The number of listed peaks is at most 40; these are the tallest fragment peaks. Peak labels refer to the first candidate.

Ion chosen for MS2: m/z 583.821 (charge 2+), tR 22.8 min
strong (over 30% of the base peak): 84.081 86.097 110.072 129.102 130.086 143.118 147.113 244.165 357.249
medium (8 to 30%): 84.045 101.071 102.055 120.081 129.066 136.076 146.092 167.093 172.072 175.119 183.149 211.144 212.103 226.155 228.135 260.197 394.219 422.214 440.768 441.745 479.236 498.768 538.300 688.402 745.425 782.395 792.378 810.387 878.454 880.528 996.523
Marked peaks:
84.081,imm(K-NH3)
86.097,imm(L/I)
110.072,imm(H)
120.081,imm(F)
129.102,y1-H2O
130.086,y1-NH3
143.118,a1
147.113,y1
183.149,int PL-CO
211.144,int PL
228.135,b2
260.197,y2
357.249,y3
394.219,a4
422.214,b4
441.745,y8++
479.236,b5
498.768,y10++
688.402,y6
745.425,y7
782.395,a8
792.378,b8-H2O
810.387,b8
996.523,y10
Shortlist:
1. [Carbamidomethyl]-LGGHGPSFPLK	0.85
Modifications: carbamidomethylation on the N-terminus; Chemical formula: C54H83N15O14; Monoisotopic mass: 1165.6244 Da; Share of listed intensity explained: 71%; Bond coverage: 8 of 10; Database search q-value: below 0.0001; Species: Homo sapiens; Precursor neutral mass: 1165.627 Da; Order taken from the database: P6-F8

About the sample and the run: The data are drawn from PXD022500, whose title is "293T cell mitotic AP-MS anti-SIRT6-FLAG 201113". Biological source: Homo sapiens. The sample: strain: HEK293T; material: cells; treatment: paclitaxel (mitotic arrest); time: mitosis; medium: DMEM with 10% fetal bovine serum; extract: anti-FLAG immunoprecipitation, in-gel digest. The proteins underwent trypsin digestion. Spectra were acquired by HCD fragmentation; the instrument was Q Exactive HF.